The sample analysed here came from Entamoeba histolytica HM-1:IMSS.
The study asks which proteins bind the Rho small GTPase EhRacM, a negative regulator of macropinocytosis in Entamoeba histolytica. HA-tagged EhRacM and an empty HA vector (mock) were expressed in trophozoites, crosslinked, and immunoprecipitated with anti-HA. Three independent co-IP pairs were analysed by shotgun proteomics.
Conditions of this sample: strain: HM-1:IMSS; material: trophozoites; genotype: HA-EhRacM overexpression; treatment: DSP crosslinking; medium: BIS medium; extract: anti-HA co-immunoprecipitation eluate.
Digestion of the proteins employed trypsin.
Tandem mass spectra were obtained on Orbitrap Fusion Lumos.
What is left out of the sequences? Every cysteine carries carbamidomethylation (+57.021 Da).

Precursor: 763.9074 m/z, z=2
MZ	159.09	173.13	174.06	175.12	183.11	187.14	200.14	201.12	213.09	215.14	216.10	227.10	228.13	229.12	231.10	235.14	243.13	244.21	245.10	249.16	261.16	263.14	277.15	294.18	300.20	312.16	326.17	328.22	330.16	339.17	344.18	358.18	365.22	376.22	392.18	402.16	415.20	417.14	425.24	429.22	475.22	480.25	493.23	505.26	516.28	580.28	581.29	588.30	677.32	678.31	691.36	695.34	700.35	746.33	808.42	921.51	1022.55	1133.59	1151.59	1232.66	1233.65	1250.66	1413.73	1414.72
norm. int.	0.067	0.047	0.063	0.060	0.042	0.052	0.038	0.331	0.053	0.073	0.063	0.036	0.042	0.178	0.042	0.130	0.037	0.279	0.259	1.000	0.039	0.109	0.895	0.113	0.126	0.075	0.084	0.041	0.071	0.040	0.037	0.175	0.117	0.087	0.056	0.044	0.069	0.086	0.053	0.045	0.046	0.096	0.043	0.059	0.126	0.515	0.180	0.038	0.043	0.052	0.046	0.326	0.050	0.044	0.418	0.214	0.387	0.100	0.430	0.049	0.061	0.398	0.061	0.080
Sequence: IYVETLLNTDAFK - very strong, 99%
PTMs: none
Monoisotopic mass: 1525.8028 Da
Intensity explained: 74%
Bonds covered: 11 of 12
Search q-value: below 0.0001
Protein: Protein phosphatase, putative (EHI_110320, C4LU84)
Location: 75-87
Organism: Entamoeba histolytica
Peak labels: 294.18 [y2], 365.22 [y3], 480.25 [y4], 581.29 [y5], 695.34 [y6], 808.42 [y7], 921.51 [y8], 1022.55 [y9], 1151.59 [y10], 1250.66 [y11], 1413.73 [y12], 277.15 [b2], 376.22 [b3], 505.26 [b4], 677.32 [y6-H2O], 678.31 [y6-NH3], 339.17 [y6-H2O 2+], 1133.59 [y10-H2O], 1232.66 [y11-H2O], 588.30 [b5-H2O], 249.16 [a2], 187.14 [int TL-CO], 200.14 [int LN-CO], 201.12 [int VE-CO], 213.09 [int ET-H2O], 215.14 [int TL], 216.10 [int NT], 228.13 [int LN], 229.12 [int VE], 231.10 [int ET], 235.14 [int YV-CO], 263.14 [int YV], 312.16 [int VET-H2O], 326.17 [int ETL-H2O], 328.22 [int TLL], 330.16 [int VET], 344.18 [int ETL], 392.18 [int YVE], 402.16 [int NTDA], 493.23 [int YVET], 1414.72 [y12 iso1]